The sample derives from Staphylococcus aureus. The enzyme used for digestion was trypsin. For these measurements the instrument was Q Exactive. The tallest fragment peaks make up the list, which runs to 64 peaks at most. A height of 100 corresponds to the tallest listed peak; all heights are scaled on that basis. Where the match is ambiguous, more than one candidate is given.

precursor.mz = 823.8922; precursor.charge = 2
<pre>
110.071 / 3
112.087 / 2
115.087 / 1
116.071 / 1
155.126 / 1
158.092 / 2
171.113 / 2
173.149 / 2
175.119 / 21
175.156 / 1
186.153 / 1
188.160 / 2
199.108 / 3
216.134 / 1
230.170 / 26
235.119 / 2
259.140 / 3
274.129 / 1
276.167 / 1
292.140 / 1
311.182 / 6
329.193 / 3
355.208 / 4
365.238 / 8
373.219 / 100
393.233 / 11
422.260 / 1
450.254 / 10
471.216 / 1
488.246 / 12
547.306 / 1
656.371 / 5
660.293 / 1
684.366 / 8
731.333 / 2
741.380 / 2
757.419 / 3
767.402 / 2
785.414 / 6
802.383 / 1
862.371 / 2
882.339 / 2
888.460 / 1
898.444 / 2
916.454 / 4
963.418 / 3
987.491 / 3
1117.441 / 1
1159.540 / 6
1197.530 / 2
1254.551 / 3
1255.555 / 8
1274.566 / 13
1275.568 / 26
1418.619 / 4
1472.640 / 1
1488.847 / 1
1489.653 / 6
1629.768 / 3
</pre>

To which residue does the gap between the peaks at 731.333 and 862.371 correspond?
The difference is 131.038, which corresponds to methionine (M), residue mass 131.040.

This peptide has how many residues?
Its length is 13 residues.

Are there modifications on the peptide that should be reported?
Yes, modified as follows: a TMT 6/10/11-plex tag on the N-terminus.

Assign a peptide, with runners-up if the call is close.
{"[TMT6plex]-YGPHTMAGDDPTR": "high, 99%"}

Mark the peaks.
110.071 imm H, 112.087 imm R-NH3, 158.092 y1-NH3, 171.113 internal PT-CO, 175.119 y1, 199.108 internal PT, 230.170 whole tag, 235.119 internal PH, 259.140 y2-NH3, 276.167 y2, 292.140 internal GPH, 355.208 y3-H2O, 365.238 a1, 373.219 y3, 393.233 b1, 422.260 a2, 450.254 b2, 471.216 y4-NH3, 488.246 y4, 547.306 b3, 656.371 a4, 660.293 y6, 684.366 b4, 731.333 y7, 757.419 a5, 767.402 b5-H2O, 785.414 b5, 862.371 y8, 888.460 a6, 898.444 b6-H2O, 916.454 b6, 963.418 y9, 987.491 b7, 1159.540 b9, 1197.530 y11, 1254.551 y12, 1274.566 b10